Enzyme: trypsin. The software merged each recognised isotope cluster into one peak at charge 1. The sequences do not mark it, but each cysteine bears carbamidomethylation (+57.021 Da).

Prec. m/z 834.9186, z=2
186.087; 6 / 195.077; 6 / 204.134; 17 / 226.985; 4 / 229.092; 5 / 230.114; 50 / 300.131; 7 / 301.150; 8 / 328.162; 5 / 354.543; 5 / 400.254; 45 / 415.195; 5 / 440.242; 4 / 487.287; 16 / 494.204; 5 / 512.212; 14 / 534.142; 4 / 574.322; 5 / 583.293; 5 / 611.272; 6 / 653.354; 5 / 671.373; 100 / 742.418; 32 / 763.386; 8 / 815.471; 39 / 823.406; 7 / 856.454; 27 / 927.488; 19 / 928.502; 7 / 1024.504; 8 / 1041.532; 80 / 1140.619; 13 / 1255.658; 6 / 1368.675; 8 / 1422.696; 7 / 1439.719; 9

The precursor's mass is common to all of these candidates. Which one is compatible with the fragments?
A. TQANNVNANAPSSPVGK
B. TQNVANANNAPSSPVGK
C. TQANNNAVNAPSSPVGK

Choice A (TQANNVNANAPSSPVGK). Matched b and y ion counts: 15 for A, 10 for B and 13 for C.

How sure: very strong
Peak assignments:
186.09: int(AN)
204.13: y2
229.09: int(NN)
230.11: b2
300.13: int(ANN)
301.15: b3
328.16: int(NNV)
400.25: y4
415.20: b4
487.29: y5
512.21: b5-17
574.32: y6
611.27: b6-17
653.35: y7-18
671.37: y7
742.42: y8
856.45: y9
927.49: y10
1024.50: y11-17
1041.53: y11
1140.62: y12
1368.68: y14
1422.70: y15-17
1439.72: y15